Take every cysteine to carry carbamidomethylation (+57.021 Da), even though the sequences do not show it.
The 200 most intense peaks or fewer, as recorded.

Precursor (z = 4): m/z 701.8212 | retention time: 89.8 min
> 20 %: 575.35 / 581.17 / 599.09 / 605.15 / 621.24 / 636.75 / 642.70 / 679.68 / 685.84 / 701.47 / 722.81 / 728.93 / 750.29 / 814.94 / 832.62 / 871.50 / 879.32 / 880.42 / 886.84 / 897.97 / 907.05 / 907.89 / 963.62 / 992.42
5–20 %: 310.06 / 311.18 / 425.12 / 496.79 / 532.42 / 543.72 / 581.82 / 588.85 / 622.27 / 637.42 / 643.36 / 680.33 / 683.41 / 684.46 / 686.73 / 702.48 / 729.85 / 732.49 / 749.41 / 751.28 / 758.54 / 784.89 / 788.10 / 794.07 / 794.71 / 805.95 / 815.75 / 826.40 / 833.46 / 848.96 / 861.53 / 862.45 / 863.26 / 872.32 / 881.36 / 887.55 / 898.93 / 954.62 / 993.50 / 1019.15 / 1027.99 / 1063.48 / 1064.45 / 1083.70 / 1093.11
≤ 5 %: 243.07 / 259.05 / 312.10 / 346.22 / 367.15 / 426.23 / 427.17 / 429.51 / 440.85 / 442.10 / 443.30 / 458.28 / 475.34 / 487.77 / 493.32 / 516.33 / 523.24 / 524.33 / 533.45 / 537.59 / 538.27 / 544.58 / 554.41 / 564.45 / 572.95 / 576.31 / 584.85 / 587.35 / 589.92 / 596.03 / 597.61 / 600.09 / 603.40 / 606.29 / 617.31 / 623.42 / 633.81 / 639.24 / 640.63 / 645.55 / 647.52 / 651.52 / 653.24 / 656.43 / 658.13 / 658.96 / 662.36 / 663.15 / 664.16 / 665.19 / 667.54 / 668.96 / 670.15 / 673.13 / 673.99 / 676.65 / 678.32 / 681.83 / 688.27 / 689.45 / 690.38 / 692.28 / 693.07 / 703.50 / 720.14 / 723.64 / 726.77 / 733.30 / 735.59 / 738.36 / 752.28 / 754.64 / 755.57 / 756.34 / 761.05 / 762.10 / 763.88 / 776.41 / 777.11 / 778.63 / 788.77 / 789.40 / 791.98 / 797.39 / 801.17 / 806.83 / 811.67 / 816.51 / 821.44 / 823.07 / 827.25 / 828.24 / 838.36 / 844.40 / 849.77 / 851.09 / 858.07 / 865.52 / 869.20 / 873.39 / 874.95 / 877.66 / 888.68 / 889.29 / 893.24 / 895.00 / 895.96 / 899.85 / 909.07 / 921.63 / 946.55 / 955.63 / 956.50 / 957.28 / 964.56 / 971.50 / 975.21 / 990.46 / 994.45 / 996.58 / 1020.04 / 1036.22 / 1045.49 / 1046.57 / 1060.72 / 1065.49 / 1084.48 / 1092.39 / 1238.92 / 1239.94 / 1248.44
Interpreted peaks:
m/z 310.06: y(2)+ +YK
m/z 425.12: y(3)+ +D
m/z 524.33: y(4)+ +V
m/z 621.24: y(5)+ +P
m/z 750.29: y(6)+ +E
m/z 879.32: y(7)+ +E
m/z 992.42: y(8)+ +L
m/z 496.79: y(8)++
m/z 758.54: b(13)++
m/z 814.94: b(14)++ +L
m/z 543.72: b(14)+++
m/z 907.05: b(16)++ +LA
m/z 605.15: b(16)+++
m/z 963.62: b(17)++ +L
m/z 642.70: b(17)+++
m/z 1027.99: b(18)++ +E
m/z 685.84: b(18)+++
m/z 728.93: b(19)+++ +E
m/z 794.07: b(21)+++ +PV
m/z 832.62: b(22)+++ +D
m/z 749.41: b(13)-H2O++
m/z 805.95: b(14)-H2O++
m/z 858.07: b(16)-H3PO4++
m/z 897.97: b(16)-H2O++
m/z 954.62: b(17)-H2O++
m/z 532.42: b(9)++ or y(9)++
m/z 871.50: b(15)++ or y(15)++
m/z 1063.48: y(9)+ or b(9)+
m/z 426.23: y(3)+ iso1
m/z 622.27: y(5)+ iso1
m/z 751.28: y(6)+ iso1
m/z 880.42: y(7)+ iso1
m/z 993.50: y(8)+ iso1
Ranked matches:
1) EHSNEHVTES(ph)VADLLALEEPVDYK | uncertain, 40%
2) EHS(ph)NEHVTESVADLLALEEPVDYK | outside chance, 30%
3) EHSNEHVT(ph)ESVADLLALEEPVDYK | outside chance, 25%
Localization is not certain.
Protein match: Sodium-dependent neutral amino acid transporter SLC6A17 (Slc6a17, Q8BJI1)
Observed mass: 2803.256 Da

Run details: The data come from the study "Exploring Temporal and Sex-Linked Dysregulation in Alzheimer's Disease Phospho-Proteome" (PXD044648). The sample analysed here came from Mus musculus. Conditions of this sample: material: hippocampus; time: 9 months of age; extract: TiO2-enriched phosphopeptides. The sample was digested using trypsin. Fragment spectra were generated by CID and measured on LTQ Orbitrap Elite. Fragments were measured at unit resolution, so match them within 0.5 m/z.